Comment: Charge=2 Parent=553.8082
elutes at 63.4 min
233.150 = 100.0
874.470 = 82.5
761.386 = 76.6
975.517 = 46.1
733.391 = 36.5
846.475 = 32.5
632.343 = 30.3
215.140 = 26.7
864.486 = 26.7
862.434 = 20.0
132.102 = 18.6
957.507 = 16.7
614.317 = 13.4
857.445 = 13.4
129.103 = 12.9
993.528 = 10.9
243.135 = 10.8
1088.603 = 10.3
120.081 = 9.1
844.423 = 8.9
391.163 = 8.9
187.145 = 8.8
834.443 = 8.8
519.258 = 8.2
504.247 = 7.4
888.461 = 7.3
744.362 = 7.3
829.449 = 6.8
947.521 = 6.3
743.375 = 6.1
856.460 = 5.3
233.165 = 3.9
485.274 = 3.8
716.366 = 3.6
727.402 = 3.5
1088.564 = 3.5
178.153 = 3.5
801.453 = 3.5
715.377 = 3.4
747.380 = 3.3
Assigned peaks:
- y1, 132.10
- y2, 233.15
- y7, 864.49
- y8, 993.53
- b2, 243.14
- b4, 485.27
- b5, 614.32
- b6, 761.39
- b7, 874.47
- b8, 975.52
- y7-18, 846.48
- b6-18, 743.38
- b6-17, 744.36
- b7-18, 856.46
- b7-17, 857.45
- b8-18, 957.51
- a2, 215.14
- a6, 733.39
- a8, 947.52
- NEF internal, 391.16
- NEFI internal, 504.25
- KNEF internal, 519.26
- imm(F), 120.08
Top hit: LEKNEFITL
Match confidence: 0.99
Modified residues: none; Formula: C51H83N11O16; Theoretical neutral mass: 1105.6019 Da; Explained intensity: 80%; Neutral mass: 1105.602 Da; Order not shown by the fragments: K3-N4

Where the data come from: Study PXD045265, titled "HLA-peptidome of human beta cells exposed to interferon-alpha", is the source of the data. Species: Homo sapiens. Sample conditions: strain: ECN90 beta-cell line; material: pancreatic beta cells; treatment: interferon-alpha; fraction: odd HPLC fractions pool. These peptides were analyzed without prior protease digestion. The experiment used Q Exactive HF as its mass spectrometer.